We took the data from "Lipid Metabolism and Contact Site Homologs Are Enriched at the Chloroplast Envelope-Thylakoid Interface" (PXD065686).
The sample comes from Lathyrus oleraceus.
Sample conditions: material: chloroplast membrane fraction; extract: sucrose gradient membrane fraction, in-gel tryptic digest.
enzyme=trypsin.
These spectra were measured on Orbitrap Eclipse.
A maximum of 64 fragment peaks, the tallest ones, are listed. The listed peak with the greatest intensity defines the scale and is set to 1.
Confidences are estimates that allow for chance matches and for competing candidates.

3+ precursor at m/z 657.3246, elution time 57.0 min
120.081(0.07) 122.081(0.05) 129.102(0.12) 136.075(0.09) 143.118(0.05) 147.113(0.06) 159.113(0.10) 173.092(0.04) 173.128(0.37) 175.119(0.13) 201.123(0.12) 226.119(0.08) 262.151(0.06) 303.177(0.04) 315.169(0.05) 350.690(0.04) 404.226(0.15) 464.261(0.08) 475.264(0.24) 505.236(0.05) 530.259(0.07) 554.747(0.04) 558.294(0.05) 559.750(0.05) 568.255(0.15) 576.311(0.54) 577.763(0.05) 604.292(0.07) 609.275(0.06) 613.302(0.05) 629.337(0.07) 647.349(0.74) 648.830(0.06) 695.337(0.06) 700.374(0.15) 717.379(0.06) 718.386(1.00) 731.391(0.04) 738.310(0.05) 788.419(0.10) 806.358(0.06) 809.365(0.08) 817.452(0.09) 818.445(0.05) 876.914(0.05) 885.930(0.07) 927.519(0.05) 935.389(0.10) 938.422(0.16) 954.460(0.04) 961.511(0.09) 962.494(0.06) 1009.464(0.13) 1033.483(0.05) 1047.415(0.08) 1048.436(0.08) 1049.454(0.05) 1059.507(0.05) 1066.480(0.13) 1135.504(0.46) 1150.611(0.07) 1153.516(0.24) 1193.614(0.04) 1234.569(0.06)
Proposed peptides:
1. SLEDLHNEAGSVAATATQR [secure, 99%]
Elemental formula: C80H132N26O32
Calculated mass: 1968.9501 Da
Precursor mass error: +1.0 ppm
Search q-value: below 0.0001
Protein match: Uncharacterized protein (KIW84_074098, A0A9D4VSV0)
Organism: Pisum sativum
Precursor neutral mass: 1968.952 Da
Peak labels:
AT internal: 173.092
a2: 173.128
y1: 175.119
b2: 201.123
y2: 303.177
y6-18^2: 315.169
y7-18^2: 350.690
y3: 404.226
y4: 475.264
b9^2: 505.236
y5-18: 558.294
b11-18^2: 568.255
y5: 576.311
y6-18: 629.337
y6: 647.349
b6: 695.337
y7-18: 700.374
y7: 718.386
y8: 817.452
y17-17^2: 876.914
b8: 938.422
y10: 961.511
b9: 1009.464
b10-17: 1049.454
b10: 1066.480
b11-18: 1135.504
b11: 1153.516
b12-18: 1234.569